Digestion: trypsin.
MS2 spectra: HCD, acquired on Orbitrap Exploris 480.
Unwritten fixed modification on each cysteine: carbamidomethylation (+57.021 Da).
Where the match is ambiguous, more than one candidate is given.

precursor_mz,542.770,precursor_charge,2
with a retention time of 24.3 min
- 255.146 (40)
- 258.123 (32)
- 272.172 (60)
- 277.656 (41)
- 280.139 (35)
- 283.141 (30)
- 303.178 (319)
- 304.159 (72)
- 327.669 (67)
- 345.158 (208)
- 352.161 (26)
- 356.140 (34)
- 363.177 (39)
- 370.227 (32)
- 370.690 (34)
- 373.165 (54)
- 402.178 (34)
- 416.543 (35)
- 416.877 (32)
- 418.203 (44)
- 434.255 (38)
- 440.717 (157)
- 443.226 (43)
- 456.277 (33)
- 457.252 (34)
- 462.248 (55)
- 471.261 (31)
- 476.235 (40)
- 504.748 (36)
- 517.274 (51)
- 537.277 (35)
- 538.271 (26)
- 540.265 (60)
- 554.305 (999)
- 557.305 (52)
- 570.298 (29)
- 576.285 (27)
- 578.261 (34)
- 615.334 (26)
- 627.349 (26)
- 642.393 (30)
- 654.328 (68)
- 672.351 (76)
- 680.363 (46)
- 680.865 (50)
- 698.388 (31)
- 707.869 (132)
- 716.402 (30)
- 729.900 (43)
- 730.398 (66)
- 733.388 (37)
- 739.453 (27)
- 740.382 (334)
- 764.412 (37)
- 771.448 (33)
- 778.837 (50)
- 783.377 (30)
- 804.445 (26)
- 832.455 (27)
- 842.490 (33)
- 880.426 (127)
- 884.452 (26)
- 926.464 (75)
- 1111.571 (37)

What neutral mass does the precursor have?
(m/z − 1.00728) × 2 = 1083.525 Da.

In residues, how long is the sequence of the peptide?
The peptide has 9 residues.

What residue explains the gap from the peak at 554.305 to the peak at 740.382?
The gap comes to 186.077. The residue that fits is tryptophan (W), residue mass 186.079.

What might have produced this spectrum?
SAWWPNAPR (confident)

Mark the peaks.
- 255.15: y2-NH3
- 258.12: internal AW
- 272.17: y2
- 277.66: y5(2+)
- 283.14: internal PNA
- 345.16: b3
- 373.17: internal WW
- 457.25: y4
- 537.28: y5-NH3
- 554.31: y5
- 740.38: y6
- 926.46: y7

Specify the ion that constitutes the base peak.
Peak at m/z 554.305, assigned y5: the last 5 residues (PNAPR), charge 1+.

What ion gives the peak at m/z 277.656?
You are looking at y5(2+) at m/z 277.656, which corresponds to the last 5 residues (PNAPR), charge 2+.

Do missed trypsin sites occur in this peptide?
There are none.